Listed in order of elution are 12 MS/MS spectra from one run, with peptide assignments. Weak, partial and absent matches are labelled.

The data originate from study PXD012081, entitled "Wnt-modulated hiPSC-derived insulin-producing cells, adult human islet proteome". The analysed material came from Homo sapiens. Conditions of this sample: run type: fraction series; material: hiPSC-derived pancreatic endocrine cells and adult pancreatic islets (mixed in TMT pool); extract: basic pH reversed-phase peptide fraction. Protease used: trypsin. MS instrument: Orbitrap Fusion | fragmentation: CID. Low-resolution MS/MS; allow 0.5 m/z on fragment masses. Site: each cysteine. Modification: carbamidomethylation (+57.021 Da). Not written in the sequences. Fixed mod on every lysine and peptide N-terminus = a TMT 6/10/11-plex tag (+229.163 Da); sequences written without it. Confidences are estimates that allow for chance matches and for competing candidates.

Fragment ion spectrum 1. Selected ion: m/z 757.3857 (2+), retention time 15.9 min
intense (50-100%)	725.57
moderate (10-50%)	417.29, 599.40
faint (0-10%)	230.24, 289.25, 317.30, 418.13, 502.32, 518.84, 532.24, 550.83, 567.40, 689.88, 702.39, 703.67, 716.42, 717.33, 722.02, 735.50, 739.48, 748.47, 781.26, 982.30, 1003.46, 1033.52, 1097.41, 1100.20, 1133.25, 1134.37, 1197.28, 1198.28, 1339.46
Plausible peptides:
1) SPPPGM[Oxidation]GLN[Deamidated]QNR: low, 55%
2) SPPP[Oxidation]GMGLN[Deamidated]QNR: low, 40%
Identified fragments for the first candidate: 317.30 b1; 417.29 y3; 418.13 y3 iso1; 532.24 y4; 550.83 y10 2+; 599.40 y11 2+; 748.47 p-H2O 2+; 1097.41 b9

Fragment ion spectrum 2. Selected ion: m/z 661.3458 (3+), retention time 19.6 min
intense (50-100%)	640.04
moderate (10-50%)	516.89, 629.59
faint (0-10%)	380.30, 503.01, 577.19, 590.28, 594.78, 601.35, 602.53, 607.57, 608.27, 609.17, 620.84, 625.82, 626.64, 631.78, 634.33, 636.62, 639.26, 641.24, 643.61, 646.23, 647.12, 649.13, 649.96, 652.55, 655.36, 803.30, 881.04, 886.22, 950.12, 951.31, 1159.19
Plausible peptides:
1) GKN[Deamidated]ASDM[Oxidation]PETITSR: low, 50%
Identified fragments: 380.30 b3 2+; 516.89 b6 2+; 629.59 b8-H2O 2+; 639.26 b8 2+

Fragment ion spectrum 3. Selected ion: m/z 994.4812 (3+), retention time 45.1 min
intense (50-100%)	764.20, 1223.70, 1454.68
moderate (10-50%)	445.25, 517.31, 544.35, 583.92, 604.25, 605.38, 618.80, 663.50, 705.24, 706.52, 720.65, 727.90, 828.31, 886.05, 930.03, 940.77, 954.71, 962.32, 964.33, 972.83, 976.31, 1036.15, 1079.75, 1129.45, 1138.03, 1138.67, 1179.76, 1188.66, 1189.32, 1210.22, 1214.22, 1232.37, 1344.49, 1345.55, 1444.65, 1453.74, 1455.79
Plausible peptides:
1) SHSAGGLQDTAANSPFSSGSSVTSPSGTR via the M+2 peak: high, 90%
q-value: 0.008
Identified fragments: 517.31 y5; 604.25 y6; 663.50 b12 2+; 705.24 y7; 720.65 b13 2+; 764.20 b14 2+; 828.31 y17 2+; 886.05 b16 2+; 972.83 b18 2+; 1036.15 b20-H2O 2+; 1079.75 b21-H2O 2+; 1138.03 b22 2+; 1179.76 b23-H2O 2+; 1188.66 b23 2+; 1232.37 b24 2+; 1453.74 y15

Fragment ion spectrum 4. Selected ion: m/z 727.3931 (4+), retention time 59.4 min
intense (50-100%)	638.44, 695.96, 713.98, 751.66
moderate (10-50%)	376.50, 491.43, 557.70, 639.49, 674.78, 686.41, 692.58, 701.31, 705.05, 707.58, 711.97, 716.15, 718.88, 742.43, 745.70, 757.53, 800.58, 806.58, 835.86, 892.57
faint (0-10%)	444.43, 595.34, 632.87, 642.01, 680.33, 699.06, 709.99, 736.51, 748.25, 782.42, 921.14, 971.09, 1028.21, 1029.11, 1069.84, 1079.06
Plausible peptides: not identified

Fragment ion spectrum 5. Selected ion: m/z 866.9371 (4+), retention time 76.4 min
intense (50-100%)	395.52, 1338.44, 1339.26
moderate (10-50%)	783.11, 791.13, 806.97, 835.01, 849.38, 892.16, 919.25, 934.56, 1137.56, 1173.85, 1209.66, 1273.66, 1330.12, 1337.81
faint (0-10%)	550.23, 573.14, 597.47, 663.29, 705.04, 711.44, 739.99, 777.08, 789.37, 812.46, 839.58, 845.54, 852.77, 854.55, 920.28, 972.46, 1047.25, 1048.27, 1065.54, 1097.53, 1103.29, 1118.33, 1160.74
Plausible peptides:
1) KSDPEELREPQQSFSEAQQQLCNTR via the M+1 peak: low, 55%
2) KSDPEELREPQQ[Deamidated]SFSEAQQQLCNTR: very low, 10%
3) KSDPEELREPQ[Deamidated]QSFSEAQQQLCNTR: very low, 10%
4) KSDPEELREPQQSFSEAQ[Deamidated]QQLCNTR: very low, 10%
Identified fragments for the first candidate: 395.52 b3 2+; 550.23 y4; 663.29 y5; 739.99 b15 3+; 789.37 b3; 791.13 y6; 849.38 y14 2+ or b18 3+; 919.25 y7; 920.28 y7 iso1; 934.56 b20 3+; 972.46 b21 3+; 1047.25 y8; 1048.27 y8 iso1; 1065.54 b14 2+; 1118.33 y9; 1160.74 y19 2+; 1173.85 b16 2+; 1338.44 y22 2+

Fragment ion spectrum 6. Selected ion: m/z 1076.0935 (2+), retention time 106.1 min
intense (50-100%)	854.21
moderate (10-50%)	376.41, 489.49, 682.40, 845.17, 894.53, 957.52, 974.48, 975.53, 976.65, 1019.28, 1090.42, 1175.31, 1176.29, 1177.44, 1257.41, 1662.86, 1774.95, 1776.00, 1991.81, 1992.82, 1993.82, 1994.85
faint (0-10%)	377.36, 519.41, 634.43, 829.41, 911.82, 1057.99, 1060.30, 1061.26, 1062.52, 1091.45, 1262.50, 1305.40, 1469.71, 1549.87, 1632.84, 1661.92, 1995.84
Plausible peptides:
1) M[Oxidation]LEENLSRN[Deamidated]LSEIK: very low, 25%
Identified fragments: 376.41 y1; 489.49 y2; 957.52 b6-H2O; 975.53 b6; 976.65 b6 iso1; 1062.52 b7; 1661.92 y12; 1662.86 b12; 1774.95 y13; 1776.00 b13

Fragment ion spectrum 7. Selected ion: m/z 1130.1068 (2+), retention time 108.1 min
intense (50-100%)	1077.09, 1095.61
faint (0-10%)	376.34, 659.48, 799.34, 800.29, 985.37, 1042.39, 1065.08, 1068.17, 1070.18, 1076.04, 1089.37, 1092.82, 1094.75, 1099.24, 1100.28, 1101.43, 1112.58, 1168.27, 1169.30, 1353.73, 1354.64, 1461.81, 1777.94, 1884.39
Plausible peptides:
1) VQVQDNEGCP[Oxidation]VEALVK: low, 40%
Identified fragments: 376.34 y1; 659.48 y4; 799.34 b5; 800.29 b5 iso1

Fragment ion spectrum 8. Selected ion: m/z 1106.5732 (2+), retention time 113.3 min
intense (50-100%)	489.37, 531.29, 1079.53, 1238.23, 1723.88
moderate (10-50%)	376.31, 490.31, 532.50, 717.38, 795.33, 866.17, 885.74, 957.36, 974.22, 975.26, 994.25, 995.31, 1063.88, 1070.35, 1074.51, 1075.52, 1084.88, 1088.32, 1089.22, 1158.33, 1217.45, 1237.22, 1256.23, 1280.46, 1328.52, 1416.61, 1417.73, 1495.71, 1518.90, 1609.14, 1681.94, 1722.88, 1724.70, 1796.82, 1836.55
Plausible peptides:
1) WDYTAQQDQELDIK via the M+1 peak: low, 45%
2) WDYTAQ[Deamidated]QDQELDIK: low, 45%
Identified fragments for the first candidate: 376.31 y1; 489.37 y2; 490.31 y2 iso1; 531.29 b2; 717.38 y4; 795.33 b4; 866.17 b5; 994.25 b6; 1217.45 y8; 1416.61 y10; 1722.88 b12

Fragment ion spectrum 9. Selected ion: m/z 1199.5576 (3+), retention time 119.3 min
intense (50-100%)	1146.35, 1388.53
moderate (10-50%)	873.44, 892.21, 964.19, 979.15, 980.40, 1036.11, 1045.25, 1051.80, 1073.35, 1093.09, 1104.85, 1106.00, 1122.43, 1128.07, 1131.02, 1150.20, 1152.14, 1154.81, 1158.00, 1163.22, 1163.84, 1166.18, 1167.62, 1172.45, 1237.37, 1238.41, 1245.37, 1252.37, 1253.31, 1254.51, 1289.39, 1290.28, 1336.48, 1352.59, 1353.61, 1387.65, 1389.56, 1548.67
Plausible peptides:
1) DSCQGDSGGPVVCNGQLQGVVSW[Oxidation]GDGCAQK: very low, 30%
Identified fragments: 892.21 b6; 964.19 y7; 979.15 b7; 1036.11 b8 or b18-H2O 2+; 1045.25 b18 2+; 1073.35 b19 2+; 1093.09 b9; 1104.85 y18 2+; 1154.81 y19 2+; 1166.18 y8; 1172.45 b21 2+; 1252.37 y21 2+; 1253.31 y9; 1254.51 y9 iso1; 1289.39 b11; 1290.28 b11 iso1; 1336.48 b24-H2O 2+; 1352.59 y10; 1353.61 y10 iso1; 1388.53 b12; 1389.56 b12 iso1

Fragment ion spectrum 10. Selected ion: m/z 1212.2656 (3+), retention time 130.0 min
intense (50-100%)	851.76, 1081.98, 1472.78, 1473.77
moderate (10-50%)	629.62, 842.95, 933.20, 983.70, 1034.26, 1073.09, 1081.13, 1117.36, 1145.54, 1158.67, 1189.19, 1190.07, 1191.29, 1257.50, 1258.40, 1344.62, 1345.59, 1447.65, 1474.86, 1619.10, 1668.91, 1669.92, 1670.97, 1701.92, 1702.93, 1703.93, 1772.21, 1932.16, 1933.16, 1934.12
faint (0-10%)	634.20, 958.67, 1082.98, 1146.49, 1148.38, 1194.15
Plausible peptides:
1) GIPGFGNTGNISGAPVTYPSAGAQGVNNTASGNNSR via the M+1 peak: very low, 30%
2) GIPGFGNTGNISGAPVTYPSAGAQ[Deamidated]GVNNTASGNNSR: very low, 15%
3) GIPGFGNTGNISGAPVTYPSAGAQGVNN[Deamidated]TASGNNSR: very low, 15%
4) GIPGFGNTGNISGAPVTYPSAGAQGVN[Deamidated]NTASGNNSR: very low, 15%
Identified fragments for the first candidate: 629.62 b11 2+; 634.20 y6; 851.76 y18 2+; 933.20 y19 2+; 983.70 y20 2+; 1034.26 y10; 1081.98 y22 2+; 1117.36 y23 2+; 1145.54 y24 2+; 1158.67 b23 2+; 1189.19 y25 2+; 1257.50 b11; 1258.40 b11 iso1; 1344.62 b12; 1472.78 b14; 1473.77 b14 iso1; 1668.91 b16; 1701.92 y18; 1702.93 y18 iso1; 1933.16 b18; 1934.12 b18 iso1

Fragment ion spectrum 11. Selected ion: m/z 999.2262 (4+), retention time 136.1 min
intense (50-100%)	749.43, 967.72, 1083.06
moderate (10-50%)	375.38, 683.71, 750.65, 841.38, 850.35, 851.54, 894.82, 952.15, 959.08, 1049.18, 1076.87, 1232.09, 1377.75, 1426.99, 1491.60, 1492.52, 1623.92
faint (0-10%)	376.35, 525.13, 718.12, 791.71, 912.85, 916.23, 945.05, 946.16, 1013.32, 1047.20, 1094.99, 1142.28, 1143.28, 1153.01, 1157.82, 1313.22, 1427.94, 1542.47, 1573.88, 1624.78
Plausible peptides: unidentified

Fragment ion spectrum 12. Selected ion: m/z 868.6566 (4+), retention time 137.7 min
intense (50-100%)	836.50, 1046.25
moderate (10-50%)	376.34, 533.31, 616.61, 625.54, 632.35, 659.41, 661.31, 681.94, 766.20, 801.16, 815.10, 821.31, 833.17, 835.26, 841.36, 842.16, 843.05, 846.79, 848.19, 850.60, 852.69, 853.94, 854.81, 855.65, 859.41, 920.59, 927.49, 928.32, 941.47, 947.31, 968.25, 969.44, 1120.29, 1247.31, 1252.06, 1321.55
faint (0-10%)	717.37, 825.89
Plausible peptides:
1) YALDEM[Oxidation]PTTLPQGTINMNQCTDVVDGEGR via the M+1 peak: low, 50%
2) YALDEM[Oxidation]PTTLPQGTIN[Deamidated]MNQCTDVVDGEGR: very low, 10%
3) YALDEMPTTLPQGTINM[Oxidation]NQCTDVVDGEGR via the M+1 peak: very low, 10%
4) YALDEM[Oxidation]PTTLPQGTINMN[Deamidated]QCTDVVDGEGR: very low, 10%
Identified fragments for the first candidate: 533.31 y5 or b7 2+; 632.35 y6; 821.31 b5; 947.31 y9; 968.25 b6; 969.44 b6 iso1; 1046.25 y19 2+; 1252.06 y23 2+